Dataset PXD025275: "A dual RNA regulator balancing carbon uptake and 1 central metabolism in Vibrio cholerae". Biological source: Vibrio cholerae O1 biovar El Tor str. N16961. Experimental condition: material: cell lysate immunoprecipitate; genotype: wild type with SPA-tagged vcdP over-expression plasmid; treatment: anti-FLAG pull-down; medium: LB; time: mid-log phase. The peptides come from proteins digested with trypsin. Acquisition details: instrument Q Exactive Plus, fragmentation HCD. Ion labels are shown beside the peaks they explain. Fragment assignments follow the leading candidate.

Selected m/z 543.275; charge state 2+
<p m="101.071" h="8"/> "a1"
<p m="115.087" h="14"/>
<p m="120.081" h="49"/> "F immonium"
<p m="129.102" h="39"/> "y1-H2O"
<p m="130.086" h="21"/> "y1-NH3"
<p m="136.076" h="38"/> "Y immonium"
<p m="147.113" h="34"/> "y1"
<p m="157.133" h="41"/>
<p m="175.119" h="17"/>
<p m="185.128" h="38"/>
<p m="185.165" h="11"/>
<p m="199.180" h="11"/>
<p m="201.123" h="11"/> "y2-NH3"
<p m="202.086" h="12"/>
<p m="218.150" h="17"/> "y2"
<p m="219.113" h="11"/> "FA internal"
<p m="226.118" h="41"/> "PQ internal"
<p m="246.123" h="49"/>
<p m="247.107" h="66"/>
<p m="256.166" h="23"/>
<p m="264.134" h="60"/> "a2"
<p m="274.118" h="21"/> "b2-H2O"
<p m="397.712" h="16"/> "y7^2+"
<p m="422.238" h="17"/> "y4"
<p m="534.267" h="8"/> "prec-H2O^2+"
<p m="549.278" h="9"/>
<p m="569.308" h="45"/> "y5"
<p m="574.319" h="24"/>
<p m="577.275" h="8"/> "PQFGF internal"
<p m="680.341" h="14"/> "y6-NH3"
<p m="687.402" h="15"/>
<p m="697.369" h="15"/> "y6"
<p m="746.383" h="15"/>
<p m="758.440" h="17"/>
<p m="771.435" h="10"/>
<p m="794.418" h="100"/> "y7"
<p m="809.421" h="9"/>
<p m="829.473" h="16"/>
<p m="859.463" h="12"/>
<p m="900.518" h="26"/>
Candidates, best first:
1. QYPQFGFAK - 99%
Calculated mass: 1084.5342 Da | Matched intensity: 57% | Cleavages seen: 6 of 8 | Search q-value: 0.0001 | From protein: Ribonuclease HII (rnhB, P52021) | Measured neutral mass: 1084.535 Da | Residues whose order the peaks leave open: Q1-Y2, G6-F7